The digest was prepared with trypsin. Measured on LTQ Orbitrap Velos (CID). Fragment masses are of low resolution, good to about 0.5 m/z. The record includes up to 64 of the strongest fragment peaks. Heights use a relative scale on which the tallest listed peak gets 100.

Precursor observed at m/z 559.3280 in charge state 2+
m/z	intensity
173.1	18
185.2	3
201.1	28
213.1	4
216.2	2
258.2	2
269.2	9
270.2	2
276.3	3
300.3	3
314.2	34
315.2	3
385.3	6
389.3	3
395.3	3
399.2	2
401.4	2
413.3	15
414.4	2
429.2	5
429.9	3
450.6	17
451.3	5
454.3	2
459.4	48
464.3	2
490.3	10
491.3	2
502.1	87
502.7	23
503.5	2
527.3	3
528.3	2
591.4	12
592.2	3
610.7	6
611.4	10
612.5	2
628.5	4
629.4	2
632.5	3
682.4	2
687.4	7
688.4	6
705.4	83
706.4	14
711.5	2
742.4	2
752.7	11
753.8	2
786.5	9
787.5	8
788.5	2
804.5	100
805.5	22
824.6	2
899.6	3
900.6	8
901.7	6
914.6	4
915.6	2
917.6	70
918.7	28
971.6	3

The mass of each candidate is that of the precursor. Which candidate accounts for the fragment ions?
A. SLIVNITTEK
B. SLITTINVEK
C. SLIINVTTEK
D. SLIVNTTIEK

Answer: D
Compare the matched b and y ions: 11 for A, 8 for B, 7 for C and 14 for D.

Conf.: almost certain
Explained peaks:
* 276.3 = y2
* 389.3 = y3
* 490.3 = y4
* 591.4 = y5
* 705.4 = y6
* 804.5 = y7
* 917.6 = y8
* 459.4 = y8^2
* 201.1 = b2
* 314.2 = b3
* 413.3 = b4
* 527.3 = b5
* 628.5 = b6
* 971.6 = b9
* 258.2 = y2-18
* 687.4 = y6-18
* 786.5 = y7-18
* 899.6 = y8-18
* 900.6 = y8-17
* 395.3 = b4-18
* 611.4 = b6-17
* 711.5 = b7-18
* 824.6 = b8-18
* 173.1 = a2
* 385.3 = a4
* 414.4 = b4 iso1
* 491.3 = y4 iso1
* 592.2 = y5 iso1
* 612.5 = b6-17 iso1
* 629.4 = b6 iso1
* 706.4 = y6 iso1
* 805.5 = y7 iso1
* 901.7 = y8-17 iso1
* 918.7 = y8 iso1